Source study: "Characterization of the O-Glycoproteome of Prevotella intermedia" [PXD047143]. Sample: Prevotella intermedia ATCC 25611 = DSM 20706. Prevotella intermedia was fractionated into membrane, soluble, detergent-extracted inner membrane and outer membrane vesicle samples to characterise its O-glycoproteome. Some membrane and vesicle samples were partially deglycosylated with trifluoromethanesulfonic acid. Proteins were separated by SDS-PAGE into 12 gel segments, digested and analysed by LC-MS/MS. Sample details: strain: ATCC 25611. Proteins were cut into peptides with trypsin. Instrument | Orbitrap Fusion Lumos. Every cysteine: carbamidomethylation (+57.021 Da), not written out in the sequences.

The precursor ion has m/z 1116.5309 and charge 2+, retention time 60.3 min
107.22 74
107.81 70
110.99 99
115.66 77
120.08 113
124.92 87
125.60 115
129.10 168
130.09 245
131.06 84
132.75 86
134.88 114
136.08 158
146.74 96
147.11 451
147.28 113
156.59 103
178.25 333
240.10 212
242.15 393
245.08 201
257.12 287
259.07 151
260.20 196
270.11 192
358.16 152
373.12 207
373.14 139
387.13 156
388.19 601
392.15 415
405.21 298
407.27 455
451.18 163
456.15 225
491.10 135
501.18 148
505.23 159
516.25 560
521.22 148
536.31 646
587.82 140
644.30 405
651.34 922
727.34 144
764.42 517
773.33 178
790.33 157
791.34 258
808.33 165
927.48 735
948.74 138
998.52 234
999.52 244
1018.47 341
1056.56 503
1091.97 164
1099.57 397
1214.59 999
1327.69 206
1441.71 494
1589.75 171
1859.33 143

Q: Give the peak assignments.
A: y1 +K at 147.11; y2 +I at 260.20; y3 +F at 407.27; y4 +E at 536.31; y5 +D at 651.34; y6 +I at 764.42; y7 +Y at 927.48; y8 +A at 998.52; y9 +T at 1099.57; y10 +D at 1214.59; y11 +I at 1327.69; y12 +N at 1441.71; b3 +[-17.0265]-QYL at 388.19; b4 +Q at 516.25; b5 +Q at 644.30; b6 +M[+15.9949] at 791.34; b8 +NI at 1018.47; y1-H2O at 129.10; y1-NH3 at 130.09; b6-H2O at 773.33; internal-LQ at 242.15; internal-DE at 245.08; internal-QQ at 257.12; internal-IDE at 358.16; internal-DEF at 392.15; internal-YLQ at 405.21; internal-DTAY at 451.18; internal-IDEF at 505.23; internal-YIDE at 521.22; imm F at 120.08; imm Y at 136.08; y8 isotope at 999.52

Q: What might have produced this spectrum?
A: [-17.0265]-QYLQQM[+15.9949]NIDTAYIDEFIK (0.99)